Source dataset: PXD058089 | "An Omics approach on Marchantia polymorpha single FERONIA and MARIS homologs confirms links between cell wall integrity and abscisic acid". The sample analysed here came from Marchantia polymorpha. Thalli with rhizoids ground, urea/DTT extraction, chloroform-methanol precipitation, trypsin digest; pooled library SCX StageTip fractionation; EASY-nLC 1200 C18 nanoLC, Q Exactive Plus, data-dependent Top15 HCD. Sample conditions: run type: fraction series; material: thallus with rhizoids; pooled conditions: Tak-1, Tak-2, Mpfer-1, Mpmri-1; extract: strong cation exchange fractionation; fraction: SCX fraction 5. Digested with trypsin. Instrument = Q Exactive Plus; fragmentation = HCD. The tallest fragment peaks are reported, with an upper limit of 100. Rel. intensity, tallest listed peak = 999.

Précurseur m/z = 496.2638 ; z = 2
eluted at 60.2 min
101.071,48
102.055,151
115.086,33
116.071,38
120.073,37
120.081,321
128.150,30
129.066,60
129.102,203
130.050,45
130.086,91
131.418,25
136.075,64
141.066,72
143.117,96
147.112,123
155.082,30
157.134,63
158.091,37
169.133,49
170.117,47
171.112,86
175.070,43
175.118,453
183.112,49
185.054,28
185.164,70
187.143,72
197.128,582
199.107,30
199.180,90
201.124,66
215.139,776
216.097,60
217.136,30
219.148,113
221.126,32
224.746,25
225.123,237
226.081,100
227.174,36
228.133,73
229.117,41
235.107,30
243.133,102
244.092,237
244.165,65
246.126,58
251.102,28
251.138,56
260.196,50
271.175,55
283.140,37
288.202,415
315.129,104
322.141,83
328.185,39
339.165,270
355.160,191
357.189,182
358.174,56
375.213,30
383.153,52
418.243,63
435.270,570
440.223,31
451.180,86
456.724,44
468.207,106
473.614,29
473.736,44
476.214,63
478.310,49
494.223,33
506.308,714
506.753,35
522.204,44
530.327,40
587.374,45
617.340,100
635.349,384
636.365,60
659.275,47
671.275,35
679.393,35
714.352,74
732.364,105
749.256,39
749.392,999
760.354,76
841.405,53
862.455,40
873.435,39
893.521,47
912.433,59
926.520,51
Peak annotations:
- 175.118: y1
- 288.202: y2
- 435.270: y3
- 506.308: y4
- 635.349: y5
- 749.392: y6
- 243.133: b2
- 158.091: y1-NH3
- 271.175: y2-NH3
- 418.243: y3-NH3
- 617.340: y5-H2O
- 732.364: y6-NH3
- 225.123: b2-H2O
- 339.165: b3-H2O
- 468.207: b4-H2O
- 102.055: a1
- 215.139: a2
- 216.097: int. NE-CO
- 226.081: int. NE-H2O
- 228.133: int. LN
- 244.092: int. NE
- 315.129: int. NEA
- 120.081: imm F
Likeliest peptide: ELNEAFLR
ID confidence: 99%
Lower-ranked matches: n/a
Modifications: none; Calculated mass: 990.5134 Da; Mass error: -0.4 ppm; Matched intensity: 58%; Bonds covered: 6 of 7; Precursor neutral mass: 990.513 Da; Order not shown by the fragments: E1-L2